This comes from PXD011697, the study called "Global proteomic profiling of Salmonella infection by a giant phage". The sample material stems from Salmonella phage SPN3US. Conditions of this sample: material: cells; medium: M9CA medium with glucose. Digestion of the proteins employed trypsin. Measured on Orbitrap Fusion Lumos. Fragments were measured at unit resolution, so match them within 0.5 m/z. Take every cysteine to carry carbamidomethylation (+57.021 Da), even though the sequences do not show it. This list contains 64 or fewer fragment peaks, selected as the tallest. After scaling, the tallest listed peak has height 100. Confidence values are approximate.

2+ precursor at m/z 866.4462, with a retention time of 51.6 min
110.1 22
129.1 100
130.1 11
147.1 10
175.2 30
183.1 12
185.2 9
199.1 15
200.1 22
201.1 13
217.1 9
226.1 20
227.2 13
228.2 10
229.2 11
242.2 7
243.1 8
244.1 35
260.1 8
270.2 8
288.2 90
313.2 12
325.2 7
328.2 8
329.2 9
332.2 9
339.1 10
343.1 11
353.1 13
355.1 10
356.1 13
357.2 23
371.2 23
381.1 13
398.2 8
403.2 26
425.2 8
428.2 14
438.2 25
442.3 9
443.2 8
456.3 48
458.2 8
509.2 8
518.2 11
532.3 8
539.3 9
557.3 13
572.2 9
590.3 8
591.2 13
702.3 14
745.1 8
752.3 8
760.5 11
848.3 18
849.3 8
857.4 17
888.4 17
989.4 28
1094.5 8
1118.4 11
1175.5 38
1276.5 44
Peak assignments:
y1: 175.2
y2: 288.2
y3: 403.2
y4: 518.2
y6: 702.3
y8: 888.4
y9: 989.4
y10: 1118.4
y11: 1175.5
y12: 1276.5
y14 2+: 752.3
b2: 229.2
b3: 357.2
b4: 456.3
b5: 557.3
y2-H2O: 270.2
b3-H2O: 339.1
b4-H2O: 438.2
b5-H2O: 539.3
a3: 329.2
a4: 428.2
parent-H2O 2+: 857.4
Sequence: LDKVTGETGEAIDDLR
Conf.: very strong
Monoisotopic mass: 1730.8687 Da; Bond coverage: 12 of 15; Neutral mass: 1730.878 Da; Order taken from the database: L1-D2, G9-E10, A11-I12